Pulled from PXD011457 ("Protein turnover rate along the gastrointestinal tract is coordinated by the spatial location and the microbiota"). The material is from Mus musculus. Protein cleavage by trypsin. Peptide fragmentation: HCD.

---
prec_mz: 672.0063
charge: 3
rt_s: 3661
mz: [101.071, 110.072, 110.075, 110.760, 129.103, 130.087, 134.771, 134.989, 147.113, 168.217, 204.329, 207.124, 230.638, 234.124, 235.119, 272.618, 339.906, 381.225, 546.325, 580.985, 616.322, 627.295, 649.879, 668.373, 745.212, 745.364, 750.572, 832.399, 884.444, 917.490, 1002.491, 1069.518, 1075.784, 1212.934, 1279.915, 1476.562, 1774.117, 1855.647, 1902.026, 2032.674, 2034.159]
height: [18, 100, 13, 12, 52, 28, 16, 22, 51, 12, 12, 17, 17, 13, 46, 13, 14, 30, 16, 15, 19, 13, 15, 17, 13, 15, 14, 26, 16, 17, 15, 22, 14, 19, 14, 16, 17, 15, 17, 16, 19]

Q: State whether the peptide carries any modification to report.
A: Modifications to report: none.

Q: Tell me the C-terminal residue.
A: K = lysine.

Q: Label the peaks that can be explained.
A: 101.071 = Q immonium, 110.072 = H immonium, 129.103 = y1-H2O, 130.087 = y1-NH3, 147.113 = y1, 381.225 = y3, 616.322 = b5, 668.373 = y6, 745.364 = b6, 832.399 = b7, 884.444 = y8, 1002.491 = b9, 1069.518 = y10

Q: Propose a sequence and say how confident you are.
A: MRSIQESLGQSESLSPHK [secure, 99%]

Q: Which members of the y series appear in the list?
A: y1, y3, y6, y8 and y10.

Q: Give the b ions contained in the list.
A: b5, b6, b7 and b9.

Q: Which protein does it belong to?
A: Small ribosomal subunit protein mS37 (Chchd1, Q9CQA6), residues 86 to 103 (other genes whose proteins hold it: 1).

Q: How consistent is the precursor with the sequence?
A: That is an error of +1.1 ppm, since the calculated m/z is 672.0056.